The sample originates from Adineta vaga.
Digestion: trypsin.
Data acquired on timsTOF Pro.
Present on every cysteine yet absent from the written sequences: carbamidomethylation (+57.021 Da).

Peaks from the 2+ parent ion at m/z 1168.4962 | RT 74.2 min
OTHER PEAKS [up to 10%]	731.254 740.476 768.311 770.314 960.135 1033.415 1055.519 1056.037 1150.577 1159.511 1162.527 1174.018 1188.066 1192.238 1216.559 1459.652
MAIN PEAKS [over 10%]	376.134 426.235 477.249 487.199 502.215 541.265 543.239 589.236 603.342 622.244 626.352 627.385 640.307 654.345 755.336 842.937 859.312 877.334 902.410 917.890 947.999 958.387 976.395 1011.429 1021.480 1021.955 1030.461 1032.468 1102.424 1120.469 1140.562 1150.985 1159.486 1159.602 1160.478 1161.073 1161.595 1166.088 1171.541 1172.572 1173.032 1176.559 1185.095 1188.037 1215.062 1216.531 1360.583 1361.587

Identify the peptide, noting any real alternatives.
EWWSCQVGSGEQFDYGCLK - 99%

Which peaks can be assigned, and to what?
477.249,y4
640.307,y5
755.336,y6
902.410,y7
1030.461,y8
1159.511,y9
1216.531,y10
1360.583,y12
1459.652,y13
917.890,y16++
502.215,b3
589.236,b4
877.334,b6
976.395,b7
1033.415,b8
1120.469,b9
731.254,b5-H2O
859.312,b6-H2O
958.387,b7-H2O
1102.424,b9-H2O
1159.486,parent-H2O++
1361.587,y12 isotope

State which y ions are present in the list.
y4, y5, y6, y7, y8, y9, y10, y12, y13 and y16.

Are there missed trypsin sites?
Missed sites: 0.

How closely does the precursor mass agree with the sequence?
m/z calculated: 1168.4910. Resulting error: +4.5 ppm.